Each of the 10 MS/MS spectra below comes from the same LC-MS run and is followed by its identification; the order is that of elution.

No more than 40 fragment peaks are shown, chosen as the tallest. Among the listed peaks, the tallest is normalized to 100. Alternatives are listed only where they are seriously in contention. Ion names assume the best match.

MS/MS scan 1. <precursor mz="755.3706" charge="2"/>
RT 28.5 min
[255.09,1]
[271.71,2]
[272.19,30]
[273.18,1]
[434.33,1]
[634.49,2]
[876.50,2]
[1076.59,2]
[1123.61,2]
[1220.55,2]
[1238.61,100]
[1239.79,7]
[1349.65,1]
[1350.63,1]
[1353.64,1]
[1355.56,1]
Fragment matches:
y2 272.19
y10 1076.59
b1 434.33
b3 634.49
b8 1123.61
b9 1238.61
b9-H2O 1220.55
b9 isotope 1239.79
Ranked matches:
1. (tmtpro)-EAEGTTTEDPR (confidence 90%)
Explained intensity: 93%; Precursor neutral mass: 1508.727 Da; Order not fixed by the main ion series: A2-E3, G4-E8, P10-R11

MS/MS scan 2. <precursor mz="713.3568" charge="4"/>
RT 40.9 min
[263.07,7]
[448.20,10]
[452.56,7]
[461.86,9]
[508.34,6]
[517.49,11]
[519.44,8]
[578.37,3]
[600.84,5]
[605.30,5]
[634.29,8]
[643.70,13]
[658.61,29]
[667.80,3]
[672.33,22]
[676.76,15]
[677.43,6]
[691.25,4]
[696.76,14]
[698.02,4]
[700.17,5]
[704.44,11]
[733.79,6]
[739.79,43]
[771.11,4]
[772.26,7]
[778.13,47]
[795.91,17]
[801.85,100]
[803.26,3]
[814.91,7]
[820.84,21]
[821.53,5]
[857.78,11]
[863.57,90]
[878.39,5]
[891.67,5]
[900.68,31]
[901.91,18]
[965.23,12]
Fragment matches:
y2 263.07
y4 448.20
y5 519.44
y6 634.29
y8 878.39
y11++ 900.68
y11+++ 600.84
y12++ 965.23
b3 578.37
b5 821.53
b6++ 461.86
b9++ 771.11
b10+++ 658.61
b11+++ 696.76
b12+++ 739.79
b13+++ 778.13
b14+++ 801.85
b15+++ 820.84
y11-H2O++ 891.67
Ranked matches:
1. (tmtpro)-DTGENTEGK(tmtpro)K(tmtpro)DEDAGQDE (confidence 99%)
Explained intensity: 58%; Precursor neutral mass: 2849.398 Da; Order not fixed by the main ion series: D1-G3, E4-N5, G8-K9, D17-E18

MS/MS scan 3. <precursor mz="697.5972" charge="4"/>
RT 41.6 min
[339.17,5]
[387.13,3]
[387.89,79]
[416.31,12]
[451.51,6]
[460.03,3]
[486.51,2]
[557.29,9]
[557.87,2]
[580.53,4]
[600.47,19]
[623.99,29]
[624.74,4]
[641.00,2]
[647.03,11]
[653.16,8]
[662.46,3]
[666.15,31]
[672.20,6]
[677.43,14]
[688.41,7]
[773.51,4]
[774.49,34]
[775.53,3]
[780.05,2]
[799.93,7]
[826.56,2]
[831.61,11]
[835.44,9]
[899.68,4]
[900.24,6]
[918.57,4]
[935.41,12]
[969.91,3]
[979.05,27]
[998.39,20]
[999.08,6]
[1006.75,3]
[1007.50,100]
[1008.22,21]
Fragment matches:
y1 451.51
y2 580.53
y3 677.43
y4 774.49
y4++ 387.89
y5 831.61
y5++ 416.31
y6 918.57
y6++ 460.03
b13++ 799.93
b14++ 835.44
b15++ 900.24
b16++ 935.41
b17++ 979.05
b18++ 1007.50
b18-H2O++ 998.39
y4 isotope 775.53
Ranked matches:
1. (tmtpro)-NQEAGHEAAGEEAAEASGPPEK(tmtpro) (confidence 90%)
Explained intensity: 65%; Precursor neutral mass: 2786.360 Da; Order not fixed by the main ion series: N1-A13

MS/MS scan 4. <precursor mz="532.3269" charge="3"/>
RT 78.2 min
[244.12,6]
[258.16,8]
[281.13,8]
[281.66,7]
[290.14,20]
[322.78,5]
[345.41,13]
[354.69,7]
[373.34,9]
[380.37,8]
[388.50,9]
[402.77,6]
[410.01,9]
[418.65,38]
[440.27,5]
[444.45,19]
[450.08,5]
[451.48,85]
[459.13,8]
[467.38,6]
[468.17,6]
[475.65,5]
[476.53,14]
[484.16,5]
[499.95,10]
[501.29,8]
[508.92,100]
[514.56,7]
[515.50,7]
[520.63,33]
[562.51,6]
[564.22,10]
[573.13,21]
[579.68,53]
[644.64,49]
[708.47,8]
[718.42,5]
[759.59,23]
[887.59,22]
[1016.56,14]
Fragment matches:
y1 451.48
y2 579.68
y3 708.47
y5++ 476.53
b3 644.64
b4 759.59
b4++ 380.37
b5 887.59
b5++ 444.45
b6 1016.56
b6++ 508.92
b7++ 573.13
y2-NH3 562.51
y4-H2O++ 410.01
y5-H2O++ 467.38
b6-H2O++ 499.95
b7-H2O++ 564.22
y4++ or b1 418.65
Ranked matches:
1. (tmtpro)-LLLDQEQK(tmtpro) (confidence 99%)
Explained intensity: 72%; Precursor neutral mass: 1593.959 Da; Order not fixed by the main ion series: L1-L3

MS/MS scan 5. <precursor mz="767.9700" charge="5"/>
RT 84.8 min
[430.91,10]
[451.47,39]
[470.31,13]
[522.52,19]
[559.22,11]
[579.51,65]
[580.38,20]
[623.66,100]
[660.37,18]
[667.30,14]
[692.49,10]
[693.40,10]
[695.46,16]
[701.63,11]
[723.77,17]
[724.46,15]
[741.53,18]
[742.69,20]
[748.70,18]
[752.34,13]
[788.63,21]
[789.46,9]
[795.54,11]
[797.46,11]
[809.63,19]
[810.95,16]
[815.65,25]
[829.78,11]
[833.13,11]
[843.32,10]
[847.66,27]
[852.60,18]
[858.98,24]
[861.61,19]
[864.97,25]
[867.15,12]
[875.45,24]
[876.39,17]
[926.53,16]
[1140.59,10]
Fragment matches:
y1 451.47
y2 522.52
y3 579.51
y4 692.49
y6++ 430.91
y10++ 623.66
y12++ 695.46
y16++ 809.63
b7 660.37
b9 875.45
b5-H2O 470.31
b12-H2O 1140.59
y3 isotope 580.38
Ranked matches:
1. (ac)-AESSAATQSPSVSSSSSGAEPSALGGGGGSPGAC(cam)PALGAK(tmtpro) (confidence 90%)
Explained intensity: 46%; Precursor neutral mass: 3834.814 Da; Order not fixed by the main ion series: A1-T7, Q8-S9, P10-L24, G29-S30, P31-C34, P35-A36

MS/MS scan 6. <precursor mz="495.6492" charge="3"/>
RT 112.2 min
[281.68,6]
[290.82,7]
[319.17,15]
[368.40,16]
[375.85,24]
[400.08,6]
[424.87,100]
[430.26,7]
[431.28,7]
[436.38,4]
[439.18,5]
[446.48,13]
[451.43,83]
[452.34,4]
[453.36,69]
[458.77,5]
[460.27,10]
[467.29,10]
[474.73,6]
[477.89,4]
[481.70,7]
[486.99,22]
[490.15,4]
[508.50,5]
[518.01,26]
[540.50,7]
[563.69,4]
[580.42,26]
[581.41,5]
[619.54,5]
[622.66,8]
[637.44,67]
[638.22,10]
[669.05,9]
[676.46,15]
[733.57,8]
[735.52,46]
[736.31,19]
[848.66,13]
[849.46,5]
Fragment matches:
y1 451.43
y2 580.42
y2++ 290.82
y3 637.44
y3++ 319.17
y4++ 375.85
b4 735.52
b4++ 368.40
b5 848.66
b5++ 424.87
b6++ 453.36
b7++ 518.01
y3-H2O 619.54
y1 isotope 452.34
y2 isotope 581.41
Ranked matches:
1. (tmtpro)-LGFLLGEK(tmtpro) (confidence 98%)
Explained intensity: 71%; Precursor neutral mass: 1483.926 Da; Order not fixed by the main ion series: L1-L4

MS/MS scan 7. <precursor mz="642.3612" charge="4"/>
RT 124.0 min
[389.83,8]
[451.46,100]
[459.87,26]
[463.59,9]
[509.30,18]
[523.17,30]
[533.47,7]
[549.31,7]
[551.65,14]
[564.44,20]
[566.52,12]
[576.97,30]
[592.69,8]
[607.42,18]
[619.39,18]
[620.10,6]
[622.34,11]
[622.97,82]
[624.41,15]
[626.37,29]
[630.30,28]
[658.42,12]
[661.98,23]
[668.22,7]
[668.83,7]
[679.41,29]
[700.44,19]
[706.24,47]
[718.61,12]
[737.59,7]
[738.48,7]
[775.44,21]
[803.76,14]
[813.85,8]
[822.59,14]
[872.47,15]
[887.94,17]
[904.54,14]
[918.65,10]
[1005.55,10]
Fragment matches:
y1 451.46
y2 564.44
y3 679.41
y8++ 626.37
y9++ 661.98
y10++ 718.61
b3 619.39
b6 904.54
b9++ 622.97
b10++ 658.42
b11++ 738.48
b13++ 822.59
b14++ 887.94
y11++ or y4-NH3 775.44
Ranked matches:
1. (tmtpro)-QSVIGDINIAC(cam)PAMLDLK(tmtpro) (confidence 99%)
Explained intensity: 51%; Precursor neutral mass: 2565.416 Da; Order not fixed by the main ion series: Q1-V3, I4-D6, I7-N8, P12-A13

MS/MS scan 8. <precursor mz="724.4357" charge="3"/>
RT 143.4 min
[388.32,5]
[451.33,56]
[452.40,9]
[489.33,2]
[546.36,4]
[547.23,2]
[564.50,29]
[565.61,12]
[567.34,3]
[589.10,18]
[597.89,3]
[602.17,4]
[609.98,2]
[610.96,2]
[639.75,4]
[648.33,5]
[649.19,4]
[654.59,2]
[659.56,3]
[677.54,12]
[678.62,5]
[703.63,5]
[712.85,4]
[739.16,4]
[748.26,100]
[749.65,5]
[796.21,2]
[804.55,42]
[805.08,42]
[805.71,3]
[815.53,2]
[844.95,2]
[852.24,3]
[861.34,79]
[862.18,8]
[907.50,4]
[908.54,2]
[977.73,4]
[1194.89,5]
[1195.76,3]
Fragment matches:
y1 451.33
y2 564.50
y3 677.54
y6 977.73
b5 907.50
b8 1194.89
b8++ 597.89
b9++ 648.33
b11++ 748.26
b12++ 804.55
b13++ 861.34
y2-H2O 546.36
y3-H2O 659.56
b8-H2O++ 589.10
b10-H2O++ 703.63
y2 isotope 565.61
y3 isotope 678.62
b5 isotope 908.54
b8 isotope 1195.76
Ranked matches:
1. (tmtpro)-FNLDLSTVTQALLK(tmtpro) (confidence 99%)
Explained intensity: 77%; Precursor neutral mass: 2170.285 Da; Order not fixed by the main ion series: F1-L5, S6-V8, Q10-A11

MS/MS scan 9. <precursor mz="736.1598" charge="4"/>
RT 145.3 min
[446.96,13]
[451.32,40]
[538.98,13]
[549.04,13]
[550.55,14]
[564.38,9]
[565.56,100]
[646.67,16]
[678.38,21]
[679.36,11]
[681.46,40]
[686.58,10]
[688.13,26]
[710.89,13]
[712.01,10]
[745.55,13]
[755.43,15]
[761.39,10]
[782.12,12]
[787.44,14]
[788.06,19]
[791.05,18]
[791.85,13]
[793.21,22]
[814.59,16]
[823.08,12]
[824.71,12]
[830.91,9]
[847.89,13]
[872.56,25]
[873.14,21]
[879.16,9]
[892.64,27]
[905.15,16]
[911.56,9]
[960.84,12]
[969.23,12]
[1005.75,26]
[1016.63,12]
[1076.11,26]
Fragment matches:
y1 451.32
y2 565.56
y3 678.38
y11++ 791.05
y12++ 847.89
y13++ 905.15
y14++ 969.23
b4 745.55
b5 892.64
b6 1005.75
b9++ 681.46
b11++ 787.44
b12++ 823.08
b13++ 872.56
b16++ 1076.11
y3 isotope 679.36
Ranked matches:
1. (tmtpro)-IVVEFLQNNPDAVYEDLINK(tmtpro) (confidence 99%)
Explained intensity: 56%; Precursor neutral mass: 2940.610 Da; Order not fixed by the main ion series: I1-E4, P10-D11, Y14-D16

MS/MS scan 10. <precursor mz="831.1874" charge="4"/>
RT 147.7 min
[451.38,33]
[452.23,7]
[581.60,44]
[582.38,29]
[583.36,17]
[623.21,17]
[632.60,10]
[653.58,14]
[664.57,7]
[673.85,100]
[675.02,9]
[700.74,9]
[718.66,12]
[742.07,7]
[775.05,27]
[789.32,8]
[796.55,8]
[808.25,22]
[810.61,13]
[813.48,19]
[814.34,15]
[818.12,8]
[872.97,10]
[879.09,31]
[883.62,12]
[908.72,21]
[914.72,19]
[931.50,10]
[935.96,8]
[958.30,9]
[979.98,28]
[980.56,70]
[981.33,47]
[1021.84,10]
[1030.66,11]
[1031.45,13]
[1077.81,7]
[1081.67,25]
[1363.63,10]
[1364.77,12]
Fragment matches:
y1 451.38
y3 653.58
y5 883.62
y12++ 810.61
y14++ 931.50
y15++ 979.98
y16++ 1030.66
b4 813.48
b7++ 581.60
b9 1363.63
y16-H2O++ 1021.84
b4-NH3 796.55
y1 isotope 452.23
Ranked matches:
1. (tmtpro)-VYMDYNATTPLEPEVIQAVTEAMK(tmtpro) (confidence 90%)
Explained intensity: 28%; Precursor neutral mass: 3320.720 Da; Order not fixed by the main ion series: V1-D4, Y5-A7, L11-E12, P13-V19, T20-E21, A22-M23

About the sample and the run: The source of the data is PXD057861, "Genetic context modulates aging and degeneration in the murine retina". Species sampled: Mus musculus. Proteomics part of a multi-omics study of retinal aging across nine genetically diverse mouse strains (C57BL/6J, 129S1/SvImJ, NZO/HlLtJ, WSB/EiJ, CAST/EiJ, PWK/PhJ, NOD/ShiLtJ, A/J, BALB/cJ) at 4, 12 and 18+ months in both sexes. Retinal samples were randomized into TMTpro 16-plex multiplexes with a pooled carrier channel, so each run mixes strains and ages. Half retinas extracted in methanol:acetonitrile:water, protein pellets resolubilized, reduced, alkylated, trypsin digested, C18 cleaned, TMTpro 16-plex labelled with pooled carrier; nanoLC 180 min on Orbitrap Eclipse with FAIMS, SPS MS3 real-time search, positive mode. Sample details: material: retina; mixed conditions: nine mouse strains at 4, 12 and 18 months, both sexes, plus pooled carrier channel. Protease for the digest: trypsin. Which instrument and fragmentation? Orbitrap Eclipse and CID. Fragment tolerance: 0.5 m/z.